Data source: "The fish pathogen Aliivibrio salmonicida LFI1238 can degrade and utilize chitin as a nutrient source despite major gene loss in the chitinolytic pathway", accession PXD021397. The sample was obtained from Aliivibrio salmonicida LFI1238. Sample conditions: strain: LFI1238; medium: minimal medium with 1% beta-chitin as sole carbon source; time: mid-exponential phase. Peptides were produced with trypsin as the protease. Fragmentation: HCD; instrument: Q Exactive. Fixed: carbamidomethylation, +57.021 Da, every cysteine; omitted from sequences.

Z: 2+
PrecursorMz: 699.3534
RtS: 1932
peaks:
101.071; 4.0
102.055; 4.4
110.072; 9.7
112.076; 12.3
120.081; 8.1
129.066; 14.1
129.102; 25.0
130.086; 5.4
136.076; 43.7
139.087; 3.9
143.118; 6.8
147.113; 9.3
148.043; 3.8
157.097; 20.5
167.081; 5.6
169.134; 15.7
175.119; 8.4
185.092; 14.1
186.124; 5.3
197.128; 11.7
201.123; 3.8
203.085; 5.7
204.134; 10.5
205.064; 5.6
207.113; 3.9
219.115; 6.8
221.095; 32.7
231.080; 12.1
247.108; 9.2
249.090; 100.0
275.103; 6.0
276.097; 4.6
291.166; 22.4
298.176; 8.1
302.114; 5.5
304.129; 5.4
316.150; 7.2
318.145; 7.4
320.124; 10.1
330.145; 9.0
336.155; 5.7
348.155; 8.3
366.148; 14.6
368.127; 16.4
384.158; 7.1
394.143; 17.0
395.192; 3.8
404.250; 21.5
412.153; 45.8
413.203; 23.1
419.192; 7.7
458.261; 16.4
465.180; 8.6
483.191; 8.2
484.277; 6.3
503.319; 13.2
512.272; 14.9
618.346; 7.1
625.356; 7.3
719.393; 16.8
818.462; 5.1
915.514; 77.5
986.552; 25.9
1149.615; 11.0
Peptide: M[Oxidation]TYAPVTDVLSGK - high
PTMs: oxidation on M1
Monoisotopic mass: 1396.6908 Da
Mass error: +1.0 ppm
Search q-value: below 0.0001
Observed mass: 1396.692 Da
Peak annotations: y1-H2O 129.102; y1-NH3 130.086; imm Y 136.076; y1 147.113; int. PV-CO 169.134; b2-CH4SO 185.092; y2-H2O 186.124; int. PV 197.128; int. VT 201.123; y2 204.134; a2 221.095; b2-H2O 231.080; b2 249.090; y3 291.166; int. PVT 298.176; int. VTD 316.150; int. TYA-H2O 318.145; int. TYA 336.155; b3-CH4SO 348.155; a3 384.158; b3-H2O 394.143; y4 404.250; b3 412.153; int. PVTD 413.203; b4-CH4SO 419.192; y9++ 458.261; b4-H2O 465.180; b4 483.191; y5 503.319; int. PVTDV 512.272; y6 618.346; int. PVTDVL 625.356; y7 719.393; y8 818.462; y9 915.514; y10 986.552; y11 1149.615